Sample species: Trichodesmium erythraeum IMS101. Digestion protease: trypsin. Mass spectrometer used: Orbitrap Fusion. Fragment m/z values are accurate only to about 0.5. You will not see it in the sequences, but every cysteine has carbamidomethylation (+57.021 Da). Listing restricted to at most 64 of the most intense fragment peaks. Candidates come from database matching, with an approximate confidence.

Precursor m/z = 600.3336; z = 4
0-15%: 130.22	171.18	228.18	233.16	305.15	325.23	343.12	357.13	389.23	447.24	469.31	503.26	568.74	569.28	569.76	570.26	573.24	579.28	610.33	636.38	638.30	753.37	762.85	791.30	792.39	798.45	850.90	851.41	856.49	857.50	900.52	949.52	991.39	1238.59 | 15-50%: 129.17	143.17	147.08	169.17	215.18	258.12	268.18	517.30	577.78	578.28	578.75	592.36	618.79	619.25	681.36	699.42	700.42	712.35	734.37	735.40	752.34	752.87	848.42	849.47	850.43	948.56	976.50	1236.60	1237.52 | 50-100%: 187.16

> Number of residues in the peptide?
Its length is 22 residues.

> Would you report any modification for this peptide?
None.

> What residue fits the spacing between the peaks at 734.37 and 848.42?
For a gap of 114.05, the match is asparagine (N), with residue mass 114.04.

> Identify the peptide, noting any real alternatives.
  TLGAEVKPVPAVPYKNPNNYVK (very high, 98%)

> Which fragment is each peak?
* 147.08 = y1
* 734.37 = y6
* 848.42 = y7
* 976.50 = y8
* 570.26 = y9 2+
* 1236.60 = y10
* 618.79 = y10 2+
* 752.34 = y13 2+
* 215.18 = b2
* 343.12 = b4
* 699.42 = b7
* 129.17 = y1-H2O
* 228.18 = y2-H2O
* 325.23 = b4-H2O
* 681.36 = b7-H2O
* 187.16 = a2
* 735.40 = y6 13C
* 1237.52 = y10 13C

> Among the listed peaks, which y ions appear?
y1, y6, y7, y8, y9, y10 and y13.

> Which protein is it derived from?
cysteine synthase (Tery_4742, Q10VM5), residues 108 to 129.